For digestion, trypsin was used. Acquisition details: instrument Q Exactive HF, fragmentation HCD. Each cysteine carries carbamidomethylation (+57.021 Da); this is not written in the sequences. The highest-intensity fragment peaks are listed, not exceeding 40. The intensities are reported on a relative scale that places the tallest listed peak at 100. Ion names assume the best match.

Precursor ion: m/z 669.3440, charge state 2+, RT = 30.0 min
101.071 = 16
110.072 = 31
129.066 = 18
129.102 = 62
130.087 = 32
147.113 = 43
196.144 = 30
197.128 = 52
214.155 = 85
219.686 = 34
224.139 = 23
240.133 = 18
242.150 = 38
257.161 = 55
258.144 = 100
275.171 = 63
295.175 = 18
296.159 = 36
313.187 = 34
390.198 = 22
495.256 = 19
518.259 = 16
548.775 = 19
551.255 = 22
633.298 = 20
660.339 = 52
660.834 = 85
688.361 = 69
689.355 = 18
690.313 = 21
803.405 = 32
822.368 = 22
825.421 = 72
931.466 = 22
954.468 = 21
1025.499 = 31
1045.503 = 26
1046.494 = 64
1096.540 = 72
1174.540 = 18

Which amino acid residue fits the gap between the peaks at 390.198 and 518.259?
The gap amounts to 128.061; the matching residue is glutamine (Q) at residue mass 128.059.

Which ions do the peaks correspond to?
147.113 is y1 +K, 275.171 is y2 +Q, 390.198 is y3 +D, 518.259 is y4 +Q, 688.361 is y6 +GL, 825.421 is y7 +H, 954.468 is y8 +E, 1025.499 is y9 +A, 1096.540 is y10 +A, 548.775 is y10^2+, 242.150 is b2 +QL, 313.187 is b3 +A, 129.102 is y1-H2O, 130.087 is y1-NH3, 257.161 is y2-H2O, 258.144 is y2-NH3, 224.139 is b2-H2O, 295.175 is b3-H2O, 296.159 is b3-NH3, 495.256 is b5-H2O, 633.298 is b6-NH3, 803.405 is b8-NH3, 931.466 is b9-NH3, 1045.503 is b10-H2O, 1046.494 is b10-NH3, 1174.540 is b11-NH3, 101.071 is a1, 214.155 is a2, 660.339 is parent-H2O^2+, 660.834 is parent-NH3^2+, 110.072 is immonium H

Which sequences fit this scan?
#1 QLAAEHGLQDQK	99%